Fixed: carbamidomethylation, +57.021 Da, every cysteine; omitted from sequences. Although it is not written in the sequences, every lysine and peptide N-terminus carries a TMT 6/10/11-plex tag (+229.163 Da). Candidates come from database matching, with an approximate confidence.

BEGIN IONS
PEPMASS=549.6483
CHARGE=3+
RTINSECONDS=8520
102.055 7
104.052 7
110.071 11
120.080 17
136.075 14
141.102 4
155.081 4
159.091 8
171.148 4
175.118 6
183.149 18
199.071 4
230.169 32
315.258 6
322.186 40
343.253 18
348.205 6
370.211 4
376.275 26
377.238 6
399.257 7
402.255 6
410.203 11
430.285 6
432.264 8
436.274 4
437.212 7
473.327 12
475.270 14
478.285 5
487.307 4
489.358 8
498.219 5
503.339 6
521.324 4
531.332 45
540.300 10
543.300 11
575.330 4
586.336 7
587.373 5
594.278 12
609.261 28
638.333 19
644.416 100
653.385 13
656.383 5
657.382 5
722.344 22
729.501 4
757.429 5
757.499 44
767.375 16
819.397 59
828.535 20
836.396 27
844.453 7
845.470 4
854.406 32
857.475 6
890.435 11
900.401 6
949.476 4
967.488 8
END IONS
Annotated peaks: 120.080 Imm-F, 175.118 y1, 230.169 intact tag, 322.186 y2, 410.203 y7^2, 432.264 b2, 437.212 y3, 498.219 PLGDD internal, 503.339 a3, 531.332 b3, 609.261 y5, 644.416 b4, 722.344 y6, 729.501 a5, 757.499 b5, 819.397 y7, 828.535 b6, 890.435 y8
Interpretation: TTVLLAPLGDDFR
ID confidence: 99%
PTMs: only the fixed ones
Elemental formula: C72[13C]4H124N17[15N]O22
Calculated monoisotopic mass: 1645.9242 Da
Error: -0.7 ppm
Explained intensity: 52%
Bonds covered: 10 of 12
Species: Felis catus

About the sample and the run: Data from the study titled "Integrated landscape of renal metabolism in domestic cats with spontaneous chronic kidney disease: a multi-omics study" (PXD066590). organism=Felis catus. Experimental condition: material: kidney cortex. Proteolytic enzyme: trypsin. MS used: Orbitrap Fusion Lumos.